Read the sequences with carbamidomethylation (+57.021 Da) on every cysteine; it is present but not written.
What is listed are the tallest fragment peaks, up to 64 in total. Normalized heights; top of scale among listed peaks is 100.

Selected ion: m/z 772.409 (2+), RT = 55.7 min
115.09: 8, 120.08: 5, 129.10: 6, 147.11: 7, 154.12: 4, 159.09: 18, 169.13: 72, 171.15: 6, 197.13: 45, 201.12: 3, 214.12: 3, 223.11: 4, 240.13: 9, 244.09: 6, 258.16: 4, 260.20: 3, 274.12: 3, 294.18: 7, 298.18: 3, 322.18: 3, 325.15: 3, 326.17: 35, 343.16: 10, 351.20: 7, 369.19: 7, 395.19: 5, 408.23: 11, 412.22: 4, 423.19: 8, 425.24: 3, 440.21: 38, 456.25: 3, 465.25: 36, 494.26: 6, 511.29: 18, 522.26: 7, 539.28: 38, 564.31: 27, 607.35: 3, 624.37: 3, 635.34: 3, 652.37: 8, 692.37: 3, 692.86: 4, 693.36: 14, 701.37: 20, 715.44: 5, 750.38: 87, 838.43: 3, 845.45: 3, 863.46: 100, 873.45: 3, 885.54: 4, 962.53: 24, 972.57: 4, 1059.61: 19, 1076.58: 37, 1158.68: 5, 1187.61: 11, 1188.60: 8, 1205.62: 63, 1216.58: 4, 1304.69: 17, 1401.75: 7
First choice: [+43.0058]-VPVENVLGEVGGGFK
Certainty: highly likely
Formula: C69H110N18O22; Intensity explained: 82%; Bond coverage: 14 of 14; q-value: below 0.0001; Order not shown by the fragments: none
Labelled peaks:
115.09: 8 <a1>, 120.08: 5 <F immonium>, 129.10: 6 <y1-H2O>, 147.11: 7 <y1>, 154.12: 4 <unknown>, 159.09: 18 <unknown>, 169.13: 72 <internal PV-CO>, 171.15: 6 <unknown>, 197.13: 45 <internal PV>, 201.12: 3 <unknown>, 214.12: 3 <internal NV>, 223.11: 4 <unknown>, 240.13: 9 <b2>, 244.09: 6 <internal EN>, 258.16: 4 <unknown>, 260.20: 3 <unknown>, 274.12: 3 <unknown>, 294.18: 7 <y2>, 298.18: 3 <unknown>, 322.18: 3 <unknown>, 325.15: 3 <internal VEN-H2O>, 326.17: 35 <internal PVE>, 343.16: 10 <internal VEN>, 351.20: 7 <y3>, 369.19: 7 <unknown>, 395.19: 5 <unknown>, 408.23: 11 <y4>, 412.22: 4 <unknown>, 423.19: 8 <unknown>, 425.24: 3 <unknown>, 440.21: 38 <internal PVEN>, 456.25: 3 <internal ENVL>, 465.25: 36 <y5>, 494.26: 6 <unknown>, 511.29: 18 <unknown>, 522.26: 7 <unknown>, 539.28: 38 <internal PVENV>, 564.31: 27 <y6>, 607.35: 3 <unknown>, 624.37: 3 <unknown>, 635.34: 3 <unknown>, 652.37: 8 <internal PVENVL>, 692.37: 3 <y14-H2O 2+>, 692.86: 4 <y14-NH3 2+>, 693.36: 14 <y7>, 701.37: 20 <y14 2+>, 715.44: 5 <unknown>, 750.38: 87 <y8>, 838.43: 3 <unknown>, 845.45: 3 <y9-H2O>, 863.46: 100 <y9>, 873.45: 3 <unknown>, 885.54: 4 <unknown>, 962.53: 24 <y10>, 972.57: 4 <unknown>, 1059.61: 19 <unknown>, 1076.58: 37 <y11>, 1158.68: 5 <unknown>, 1187.61: 11 <y12-H2O>, 1188.60: 8 <y12-NH3>, 1205.62: 63 <y12>, 1216.58: 4 <unknown>, 1304.69: 17 <y13>, 1401.75: 7 <y14>

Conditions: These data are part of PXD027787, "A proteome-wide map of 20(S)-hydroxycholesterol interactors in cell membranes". Taxonomy: Mus musculus. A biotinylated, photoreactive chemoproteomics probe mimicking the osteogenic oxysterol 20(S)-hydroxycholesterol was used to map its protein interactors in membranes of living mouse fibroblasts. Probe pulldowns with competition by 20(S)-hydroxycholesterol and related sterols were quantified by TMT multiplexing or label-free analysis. Enzymatic digestion was performed using trypsin. The spectra were recorded with HCD fragmentation.